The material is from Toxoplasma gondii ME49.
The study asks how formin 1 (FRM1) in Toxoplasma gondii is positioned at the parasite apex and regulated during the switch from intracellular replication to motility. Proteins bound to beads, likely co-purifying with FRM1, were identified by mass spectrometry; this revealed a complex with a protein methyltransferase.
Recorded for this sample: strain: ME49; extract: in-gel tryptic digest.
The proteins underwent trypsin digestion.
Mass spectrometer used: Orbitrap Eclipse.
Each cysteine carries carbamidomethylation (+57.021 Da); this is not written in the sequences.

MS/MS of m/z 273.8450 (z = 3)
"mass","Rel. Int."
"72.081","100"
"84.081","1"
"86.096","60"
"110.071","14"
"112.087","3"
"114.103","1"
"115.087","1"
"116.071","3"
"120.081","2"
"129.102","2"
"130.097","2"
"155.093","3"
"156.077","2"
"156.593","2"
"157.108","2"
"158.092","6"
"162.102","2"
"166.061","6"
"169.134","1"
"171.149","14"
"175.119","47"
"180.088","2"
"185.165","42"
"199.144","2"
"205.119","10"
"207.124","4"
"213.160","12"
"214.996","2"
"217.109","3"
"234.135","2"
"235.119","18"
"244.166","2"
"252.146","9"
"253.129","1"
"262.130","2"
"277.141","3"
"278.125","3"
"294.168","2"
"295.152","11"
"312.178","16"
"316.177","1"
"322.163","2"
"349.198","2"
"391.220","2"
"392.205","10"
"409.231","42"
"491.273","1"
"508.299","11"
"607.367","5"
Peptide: VLVVPHR
Reliability: high
Molecular formula: C38H66N12O8; Bonds covered: 5 of 6; Protein: rRNA 2'-O-methyltransferase fibrillarin (TGME49_311430, A0A125YVR6); Protein positions: 69-75; Observed mass: 818.513 Da
Labelled peaks: 72.081 [V immonium]; 86.096 [L/I immonium]; 110.071 [H immonium]; 112.087 [R-NH3 immonium]; 156.593 [y2++]; 157.108 [y1-H2O+]; 158.092 [y1-NH3+]; 171.149 [internal VV-CO]; 175.119 [y1+]; 185.165 [a2+]; 199.144 [internal VV]; 205.119 [y3++]; 207.124 [internal PH-CO]; 213.160 [b2+]; 235.119 [internal PH]; 294.168 [y2-H2O+]; 295.152 [y2-NH3+]; 312.178 [y2+]; 391.220 [y3-H2O+]; 392.205 [y3-NH3+]; 409.231 [y3+]; 491.273 [y4-NH3+]; 508.299 [y4+]; 607.367 [y5+]